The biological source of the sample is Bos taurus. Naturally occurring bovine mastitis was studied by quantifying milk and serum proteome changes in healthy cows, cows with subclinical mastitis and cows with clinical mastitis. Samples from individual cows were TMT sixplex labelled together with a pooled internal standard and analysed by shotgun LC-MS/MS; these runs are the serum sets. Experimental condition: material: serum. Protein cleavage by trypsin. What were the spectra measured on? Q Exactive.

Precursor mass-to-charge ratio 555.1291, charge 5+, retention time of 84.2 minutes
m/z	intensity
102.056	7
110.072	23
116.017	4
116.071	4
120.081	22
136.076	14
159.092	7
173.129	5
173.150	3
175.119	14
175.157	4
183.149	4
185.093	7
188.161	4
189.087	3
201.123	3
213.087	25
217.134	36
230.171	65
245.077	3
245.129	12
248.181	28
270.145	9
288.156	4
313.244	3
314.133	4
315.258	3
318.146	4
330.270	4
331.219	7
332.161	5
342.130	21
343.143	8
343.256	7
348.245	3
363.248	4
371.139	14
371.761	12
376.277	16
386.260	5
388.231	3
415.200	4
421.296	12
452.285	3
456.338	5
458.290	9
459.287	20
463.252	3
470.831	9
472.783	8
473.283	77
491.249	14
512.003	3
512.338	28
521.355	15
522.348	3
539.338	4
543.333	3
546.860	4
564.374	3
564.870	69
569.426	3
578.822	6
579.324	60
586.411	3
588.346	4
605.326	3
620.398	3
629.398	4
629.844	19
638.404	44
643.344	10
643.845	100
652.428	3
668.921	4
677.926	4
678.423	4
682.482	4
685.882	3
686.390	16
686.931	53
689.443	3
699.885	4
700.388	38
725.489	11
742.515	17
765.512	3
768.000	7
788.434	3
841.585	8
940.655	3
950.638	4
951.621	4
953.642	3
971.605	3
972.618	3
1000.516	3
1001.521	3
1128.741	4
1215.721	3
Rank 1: [TMT6plex]-TC[Carbamidomethyl]PK[TMT6plex]PDELPFSTVVPLK[TMT6plex]R
Confidence in the match: very high, 99%
Lower-ranked matches: -
Elemental formula: C118[13C]12H214N27[15N]3O33S; Theoretical neutral mass: 2770.6024 Da; Precursor mass error: +2.4 ppm; Share of listed intensity explained: 68%; Bond coverage: 13 of 17; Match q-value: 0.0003
Assigned peaks: 102.056 = imm. E, 120.081 = imm. F, 173.129 = int(TV-CO), 175.119 = y(1)+, 185.093 = int(PD-CO), 189.087 = int(ST), 201.123 = int(TV), 213.087 = int(PD), 217.134 = int(PF-CO), 230.171 = intact tag, 245.077 = int(DE), 245.129 = int(PF), 270.145 = int(STV-H2O), 288.156 = int(STV), 331.219 = b(1)+, 332.161 = int(PFS), 342.130 = int(PDE), 363.248 = y(4)-NH3++, 371.761 = y(4)++, 421.296 = y(5)++, 458.290 = y(10)+++, 463.252 = a(2)+, 470.831 = y(6)++, 473.283 = b(4)++, 491.249 = b(2)+, 521.355 = y(7)++, 564.870 = y(8)++, 579.324 = b(6)++, 629.398 = y(9)-H2O++, 638.404 = y(9)++, 643.845 = b(7)++, 677.926 = y(10)-H2O++, 678.423 = y(10)-NH3++, 686.931 = y(10)++, 700.388 = b(8)++, 725.489 = y(4)-NH3+, 742.515 = y(4)+, 841.585 = y(5)+, 940.655 = y(6)+, 1128.741 = y(8)+